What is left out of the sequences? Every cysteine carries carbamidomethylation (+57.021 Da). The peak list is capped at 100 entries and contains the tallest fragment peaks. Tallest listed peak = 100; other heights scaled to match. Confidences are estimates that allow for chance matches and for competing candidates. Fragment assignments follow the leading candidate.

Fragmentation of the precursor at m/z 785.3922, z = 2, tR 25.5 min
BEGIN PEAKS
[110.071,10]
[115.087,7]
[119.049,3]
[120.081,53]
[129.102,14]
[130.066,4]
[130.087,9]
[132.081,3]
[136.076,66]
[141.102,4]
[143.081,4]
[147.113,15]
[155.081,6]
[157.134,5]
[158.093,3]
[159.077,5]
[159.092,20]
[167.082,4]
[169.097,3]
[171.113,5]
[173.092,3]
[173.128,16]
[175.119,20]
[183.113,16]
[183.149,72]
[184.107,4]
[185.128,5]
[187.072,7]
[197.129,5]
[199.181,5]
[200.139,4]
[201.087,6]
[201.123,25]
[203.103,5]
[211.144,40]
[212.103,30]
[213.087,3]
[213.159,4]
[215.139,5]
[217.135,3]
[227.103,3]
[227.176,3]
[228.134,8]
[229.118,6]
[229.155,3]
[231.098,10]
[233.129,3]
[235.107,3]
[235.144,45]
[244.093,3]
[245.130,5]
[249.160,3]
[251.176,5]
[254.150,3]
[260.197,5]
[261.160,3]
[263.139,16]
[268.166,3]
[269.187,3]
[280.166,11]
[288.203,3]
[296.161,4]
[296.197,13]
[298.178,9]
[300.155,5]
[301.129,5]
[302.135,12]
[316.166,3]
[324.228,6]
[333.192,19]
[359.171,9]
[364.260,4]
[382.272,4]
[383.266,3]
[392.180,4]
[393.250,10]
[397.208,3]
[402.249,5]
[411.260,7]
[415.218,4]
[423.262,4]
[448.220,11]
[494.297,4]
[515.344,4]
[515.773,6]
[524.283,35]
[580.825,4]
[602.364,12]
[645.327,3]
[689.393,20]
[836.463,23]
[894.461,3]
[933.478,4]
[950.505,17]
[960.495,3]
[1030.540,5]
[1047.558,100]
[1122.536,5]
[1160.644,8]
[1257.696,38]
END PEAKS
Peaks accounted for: 147.113: y1 +K; 333.192: y2 +W; 448.220: y3 +N(deam); 960.495: y7; 263.139: b2 +YV; 392.180: b3 +E; 129.102: y1-H2O; 130.087: y1-NH3; 316.166: y2-NH3; 245.130: b2-H2O; 235.144: a2; 300.155: int VEA; 120.081: immonium F; 136.076: immonium Y; 159.092: immonium W
Candidates, best first:
* YVEAFWNLVN(deam)WK 0.25
* another sequence or form 0.75
Measured neutral mass: 1568.770 Da

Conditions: Peptides were produced with trypsin as the protease. Mass spectrometer Q Exactive, fragmentation HCD.